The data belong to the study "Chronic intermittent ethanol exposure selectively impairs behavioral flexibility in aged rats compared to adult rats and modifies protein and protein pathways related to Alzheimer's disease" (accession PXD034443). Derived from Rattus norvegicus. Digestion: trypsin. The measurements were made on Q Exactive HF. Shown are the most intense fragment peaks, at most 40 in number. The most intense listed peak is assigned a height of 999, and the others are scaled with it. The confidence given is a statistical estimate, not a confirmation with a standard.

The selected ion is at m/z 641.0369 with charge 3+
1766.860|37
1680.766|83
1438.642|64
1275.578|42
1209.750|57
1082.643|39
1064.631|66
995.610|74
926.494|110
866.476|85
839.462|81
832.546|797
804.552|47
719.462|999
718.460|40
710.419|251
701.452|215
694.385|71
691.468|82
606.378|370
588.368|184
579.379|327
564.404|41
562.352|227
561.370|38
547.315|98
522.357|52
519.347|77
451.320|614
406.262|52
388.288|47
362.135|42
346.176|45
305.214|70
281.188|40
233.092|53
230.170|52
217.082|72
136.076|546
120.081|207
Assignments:
451.320	y1
579.379	y2
710.419	y3
839.462	y4
926.494	y5
406.262	b1
519.347	b2
606.378	b3
719.462	b4
832.546	b5
995.610	b6
1082.643	b7
561.370	y2-H2O
562.352	y2-NH3
588.368	b3-H2O
701.452	b4-H2O
1064.631	b7-H2O
691.468	a4
804.552	a5
217.082	int. SE
136.076	immonium Y
305.214	tag ion
Candidates, best first:
  (tmtpro)-TLSLLYSEMQK(tmtpro): 99%
Calculated monoisotopic mass: 1920.0887 Da
Precursor mass error: +0.1 ppm
Explained intensity: 82%
Measured neutral mass: 1920.089 Da
Stretches of unproven order: none